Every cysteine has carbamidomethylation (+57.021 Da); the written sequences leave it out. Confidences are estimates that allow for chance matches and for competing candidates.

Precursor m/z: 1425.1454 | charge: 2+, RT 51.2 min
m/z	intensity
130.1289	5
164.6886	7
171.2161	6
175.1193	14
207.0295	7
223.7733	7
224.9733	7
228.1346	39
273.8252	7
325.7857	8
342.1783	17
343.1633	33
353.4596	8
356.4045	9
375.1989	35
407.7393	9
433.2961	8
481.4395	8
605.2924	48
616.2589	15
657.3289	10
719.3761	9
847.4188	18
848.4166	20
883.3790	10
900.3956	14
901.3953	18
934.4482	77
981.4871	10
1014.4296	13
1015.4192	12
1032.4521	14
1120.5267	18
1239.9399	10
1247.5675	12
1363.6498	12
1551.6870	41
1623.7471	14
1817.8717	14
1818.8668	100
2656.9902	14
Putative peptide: NINLDSADGMPVASTDQWSELTEAER
Est. probability: 0.90
Modifications: none; Molecular formula: C118H185N33O47S; Calculated monoisotopic mass: 2848.2821 Da; Precursor error: -2.1 ppm; Share of listed intensity explained: 67%; From protein: Ciliary neurotrophic factor (CNTF, P26441); Protein positions: 47-72; Observed mass: 2848.276 Da; Residues the ladder does not order: N1-I2, L4-S6, A7-G9, P11-A13, S14-Q17, E20-L21, T22-E23, A24-E25
Explained peaks: 175.12: y1; 375.20: y3; 605.29: y5; 847.42: y7; 934.45: y8; 1120.53: y9; 1551.69: y13; 1818.87: y16; 228.13: b2; 342.18: b3; 657.33: b6; 900.40: b9; 883.38: b9-NH3; 1014.43: b10-NH3; 343.16: internal NLD; 848.42: y7 13C

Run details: The biological material was derived from Homo sapiens. Protease used: trypsin. Fragmentation by HCD.